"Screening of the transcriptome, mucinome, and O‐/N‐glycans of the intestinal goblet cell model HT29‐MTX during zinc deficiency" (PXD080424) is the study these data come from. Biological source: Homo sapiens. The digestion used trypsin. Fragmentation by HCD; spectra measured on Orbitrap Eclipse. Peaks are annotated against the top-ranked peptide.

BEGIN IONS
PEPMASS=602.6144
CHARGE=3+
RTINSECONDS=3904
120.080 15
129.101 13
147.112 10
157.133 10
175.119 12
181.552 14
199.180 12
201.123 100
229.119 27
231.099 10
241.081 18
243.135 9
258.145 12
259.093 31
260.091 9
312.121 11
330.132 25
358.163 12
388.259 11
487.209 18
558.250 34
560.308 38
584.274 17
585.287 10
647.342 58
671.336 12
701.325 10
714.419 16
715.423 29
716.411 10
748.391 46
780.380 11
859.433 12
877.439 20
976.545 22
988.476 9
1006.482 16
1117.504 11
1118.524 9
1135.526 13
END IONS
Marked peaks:
147.11  y1
388.26  y3
560.31  y5
647.34  y6
748.39  y7
877.44  y8
1006.48  y9
1135.53  y10
229.12  b2
358.16  b3
487.21  b4
558.25  b5
671.34  b6
258.15  y2-NH3
859.43  y8-H2O
988.48  y9-H2O
1117.50  y10-H2O
780.38  y14-H2O^2+
201.12  a2
231.10  internal-ET
243.14  internal-IE
259.09  internal-EE
260.09  internal-SGD
312.12  internal-EEA-H2O
330.13  internal-EEA
Rank 1: DIEEAIEEETSGDLQK (0.99)
Modified residues: none
Chemical formula: C74H120N18O34
Theoretical neutral mass: 1804.8214 Da
Error: -0.0 ppm
Backbone bonds with an ion: 12 of 15
Organism: Homo sapiens
Neutral mass: 1804.821 Da
Order not shown by the fragments: D1-I2, G12-D13, L14-Q15